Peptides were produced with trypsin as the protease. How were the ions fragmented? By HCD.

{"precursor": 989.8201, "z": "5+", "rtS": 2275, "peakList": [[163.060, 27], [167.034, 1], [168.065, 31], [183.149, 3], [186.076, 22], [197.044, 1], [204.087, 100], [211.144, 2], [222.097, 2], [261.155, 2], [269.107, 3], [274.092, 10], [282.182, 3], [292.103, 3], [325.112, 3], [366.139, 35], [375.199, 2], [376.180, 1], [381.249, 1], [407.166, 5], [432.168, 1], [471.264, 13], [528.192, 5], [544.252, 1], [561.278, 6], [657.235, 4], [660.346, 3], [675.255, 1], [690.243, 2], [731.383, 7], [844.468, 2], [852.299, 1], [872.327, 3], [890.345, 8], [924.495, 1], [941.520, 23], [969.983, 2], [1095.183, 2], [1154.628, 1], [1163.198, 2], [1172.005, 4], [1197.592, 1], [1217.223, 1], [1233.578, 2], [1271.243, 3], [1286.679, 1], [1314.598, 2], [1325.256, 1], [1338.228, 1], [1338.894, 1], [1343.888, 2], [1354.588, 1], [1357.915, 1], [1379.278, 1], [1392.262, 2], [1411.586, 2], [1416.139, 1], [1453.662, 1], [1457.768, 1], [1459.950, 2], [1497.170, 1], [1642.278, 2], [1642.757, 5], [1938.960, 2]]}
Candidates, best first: unidentified
Precursor neutral mass: 4944.064 Da